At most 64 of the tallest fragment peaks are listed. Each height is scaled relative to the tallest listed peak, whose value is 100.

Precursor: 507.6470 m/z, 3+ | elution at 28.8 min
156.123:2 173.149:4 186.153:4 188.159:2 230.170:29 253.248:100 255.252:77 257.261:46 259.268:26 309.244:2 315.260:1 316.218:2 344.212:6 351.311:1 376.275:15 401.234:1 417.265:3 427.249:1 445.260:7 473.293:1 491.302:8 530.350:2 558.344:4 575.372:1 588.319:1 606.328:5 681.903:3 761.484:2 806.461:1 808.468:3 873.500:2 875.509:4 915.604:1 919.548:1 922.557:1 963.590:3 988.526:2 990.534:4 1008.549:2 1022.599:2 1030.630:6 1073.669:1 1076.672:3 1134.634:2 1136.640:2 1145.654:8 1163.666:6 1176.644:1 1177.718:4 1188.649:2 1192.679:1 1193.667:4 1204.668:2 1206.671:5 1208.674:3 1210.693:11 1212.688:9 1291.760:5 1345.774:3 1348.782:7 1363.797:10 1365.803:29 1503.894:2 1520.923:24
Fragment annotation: 230.17 [tag ion]; 316.22 [a1+]; 344.21 [b1+]; 376.28 [y1+]; 417.27 [a2+]; 427.25 [b2-H2O+]; 445.26 [b2+]; 473.29 [y2-H2O+]; 491.30 [y2+]; 530.35 [a3+]; 558.34 [b3+]; 588.32 [y3-H2O+]; 606.33 [y3+]; 915.60 [b4+]; 963.59 [y4+]; 1030.63 [b5+]; 1076.67 [y5+]; 1145.65 [b6+]; 1177.72 [y6+]; 1520.92 [precursor+]
Sequence: [+229.1629]-NTIK[+229.1629]DDK[+229.1629]
Posterior probability: 99%
PTMs: a TMT 6/10/11-plex tag on the N-terminus, a TMT 6/10/11-plex tag on K4 and a TMT 6/10/11-plex tag on K7
Elemental formula: C58[13C]12H120N13[15N]3O20
Monoisotopic mass: 1519.9178 Da
Intensity explained: 25%
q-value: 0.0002
Order not shown by the fragments: none

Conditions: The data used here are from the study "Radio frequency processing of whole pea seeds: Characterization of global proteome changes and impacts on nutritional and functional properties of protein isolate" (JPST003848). The sample was taken from Lathyrus oleraceus subsp. oleraceus. Sample conditions: material: seed protein isolate. Protease: trypsin. What were the spectra measured on? Q Exactive.